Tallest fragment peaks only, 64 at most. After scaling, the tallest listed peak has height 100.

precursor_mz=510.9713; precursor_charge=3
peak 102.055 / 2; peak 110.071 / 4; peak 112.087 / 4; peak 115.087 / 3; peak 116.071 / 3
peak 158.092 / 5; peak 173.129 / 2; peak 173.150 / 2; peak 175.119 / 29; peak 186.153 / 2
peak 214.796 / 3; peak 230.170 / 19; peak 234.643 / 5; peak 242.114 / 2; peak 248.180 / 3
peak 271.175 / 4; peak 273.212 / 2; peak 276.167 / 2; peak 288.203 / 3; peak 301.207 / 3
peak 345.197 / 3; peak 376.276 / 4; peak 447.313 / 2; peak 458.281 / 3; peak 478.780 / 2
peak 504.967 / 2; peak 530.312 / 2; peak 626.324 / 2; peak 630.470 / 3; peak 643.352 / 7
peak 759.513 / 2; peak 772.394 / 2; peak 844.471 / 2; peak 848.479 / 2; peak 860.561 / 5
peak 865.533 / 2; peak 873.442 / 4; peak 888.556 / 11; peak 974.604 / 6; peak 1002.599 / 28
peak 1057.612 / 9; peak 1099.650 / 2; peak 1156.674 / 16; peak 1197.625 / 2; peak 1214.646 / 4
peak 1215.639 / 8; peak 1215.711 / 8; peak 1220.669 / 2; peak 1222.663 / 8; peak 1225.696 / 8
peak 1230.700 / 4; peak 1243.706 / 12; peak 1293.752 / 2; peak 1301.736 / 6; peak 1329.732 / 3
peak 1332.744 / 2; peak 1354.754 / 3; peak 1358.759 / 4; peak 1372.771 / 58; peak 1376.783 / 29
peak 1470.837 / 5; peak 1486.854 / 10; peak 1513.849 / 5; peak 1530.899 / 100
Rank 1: [+229.1629]-AK[+229.1629]TENPGSIR (99%)
PTMs: a TMT 6/10/11-plex tag on the N-terminus and a TMT 6/10/11-plex tag on K2 | Calculated mass: 1529.8931 Da | Explained intensity: 58% | Cleavages seen: 9 of 9 | From protein: Tuftelin (TUFT1, Q9NNX1) | Protein positions: 363-372 | Neutral mass: 1529.892 Da | Order not shown by the fragments: none
Peak identities: 102.055 E immonium | 112.087 R-17 immonium | 158.092 y1-17 | 175.119 y1 | 230.170 whole tag | 242.114 int(PGS) | 271.175 y2-17 | 273.212 a1 | 288.203 y2 | 301.207 b1 | 504.967 precursor-18^3+ | 626.324 y6-17 | 630.470 a2 | 643.352 y6 | 759.513 b3 | 772.394 y7 | 860.561 a4 | 873.442 y8 | 888.556 b4 | 974.604 a5 | 1002.599 b5 | 1099.650 b6 | 1156.674 b7 | 1215.711 a8 | 1225.696 b8-18 | 1230.700 y9 | 1243.706 b8 | 1530.899 precursor

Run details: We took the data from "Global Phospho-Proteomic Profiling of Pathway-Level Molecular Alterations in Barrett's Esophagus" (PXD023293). Taxonomy: Homo sapiens. Cleaved with trypsin. MS/MS acquired on Q Exactive HF-X. Where isotope peaks gave a fragment's charge, it was converted to its singly charged m/z.